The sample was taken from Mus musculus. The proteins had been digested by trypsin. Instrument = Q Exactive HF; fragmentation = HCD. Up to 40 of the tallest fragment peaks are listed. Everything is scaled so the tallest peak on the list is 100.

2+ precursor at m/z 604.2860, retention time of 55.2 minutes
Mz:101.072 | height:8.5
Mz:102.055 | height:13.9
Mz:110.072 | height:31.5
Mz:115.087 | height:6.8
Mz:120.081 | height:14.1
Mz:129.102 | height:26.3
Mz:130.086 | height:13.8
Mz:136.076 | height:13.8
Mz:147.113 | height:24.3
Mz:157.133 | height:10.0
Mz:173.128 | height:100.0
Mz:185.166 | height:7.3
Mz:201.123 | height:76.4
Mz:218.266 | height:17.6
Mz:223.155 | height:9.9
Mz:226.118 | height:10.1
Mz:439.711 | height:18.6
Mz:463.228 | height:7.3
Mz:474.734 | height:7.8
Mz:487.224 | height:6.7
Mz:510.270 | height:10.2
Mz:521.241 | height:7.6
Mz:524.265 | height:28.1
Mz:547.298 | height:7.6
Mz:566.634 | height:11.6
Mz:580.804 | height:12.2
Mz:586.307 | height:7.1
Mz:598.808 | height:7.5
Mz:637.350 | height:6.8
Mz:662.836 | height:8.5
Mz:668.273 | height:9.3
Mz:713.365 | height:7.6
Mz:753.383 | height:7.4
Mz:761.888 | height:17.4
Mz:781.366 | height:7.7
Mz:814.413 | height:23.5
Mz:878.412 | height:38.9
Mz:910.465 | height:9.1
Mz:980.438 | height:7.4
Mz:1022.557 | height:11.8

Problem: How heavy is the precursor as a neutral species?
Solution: That works out to 1206.557 Da: (m/z − 1.00728) × 2.

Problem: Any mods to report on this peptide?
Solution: Yes. Reportable: oxidation on M6.

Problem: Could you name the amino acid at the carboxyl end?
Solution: It is lysine (K).

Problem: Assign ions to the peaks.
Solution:
y1+	147.113
y4+	521.241
y5+	668.273
y6+	781.366
y7+	878.412
y7++	439.711
b2+	201.123
y1-H2O+	129.102
y1-NH3+	130.086
y7-CH4SO+	814.413
a2+	173.128
internal EPLM[Oxidation]	487.224
imm(E)	102.055

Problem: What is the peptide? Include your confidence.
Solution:
1. SLEPLM[Oxidation]EMNK, very likely
2. SLEPLMEM[Oxidation]NK, long shot
The fragments leave the site open.

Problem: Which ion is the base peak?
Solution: The ion at m/z 173.128 is a2+, corresponding to the first 2 residues (SL), charge 1+, minus CO.